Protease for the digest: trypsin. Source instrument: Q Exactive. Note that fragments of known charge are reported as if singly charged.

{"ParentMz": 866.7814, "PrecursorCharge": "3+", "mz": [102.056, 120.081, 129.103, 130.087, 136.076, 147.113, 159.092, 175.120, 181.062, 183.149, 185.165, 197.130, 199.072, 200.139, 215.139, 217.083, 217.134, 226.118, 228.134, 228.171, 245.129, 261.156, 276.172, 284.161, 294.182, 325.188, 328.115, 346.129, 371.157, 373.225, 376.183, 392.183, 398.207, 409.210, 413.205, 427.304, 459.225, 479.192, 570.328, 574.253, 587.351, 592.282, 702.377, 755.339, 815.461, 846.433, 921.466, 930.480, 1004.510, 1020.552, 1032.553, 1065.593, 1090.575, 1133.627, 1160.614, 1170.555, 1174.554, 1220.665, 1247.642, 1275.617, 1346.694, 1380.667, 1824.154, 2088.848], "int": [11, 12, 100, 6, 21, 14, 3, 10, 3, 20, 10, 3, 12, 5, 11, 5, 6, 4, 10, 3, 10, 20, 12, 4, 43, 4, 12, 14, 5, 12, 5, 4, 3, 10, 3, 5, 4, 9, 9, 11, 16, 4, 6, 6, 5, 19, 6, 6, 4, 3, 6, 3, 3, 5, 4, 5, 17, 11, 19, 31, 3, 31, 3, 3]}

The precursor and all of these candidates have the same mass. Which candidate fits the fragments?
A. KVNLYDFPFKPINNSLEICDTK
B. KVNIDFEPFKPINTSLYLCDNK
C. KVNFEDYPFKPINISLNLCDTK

Best fit: B

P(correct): 99%
Ion assignments: y1 = 147.113 | y2 = 261.156 | y3 = 376.183 | y4 = 479.192 | y5 = 592.282 | y6 = 755.339 | y10 = 1170.555 | y12 = 1380.667 | b2 = 228.171 | b5 = 570.328 | b7 = 846.433 | b9 = 1090.575 | y1-H2O = 129.103 | y1-NH3 = 130.087 | b3-NH3 = 325.188 | int PFK = 373.225 | immonium E = 102.056 | immonium F = 120.081 | immonium Y = 136.076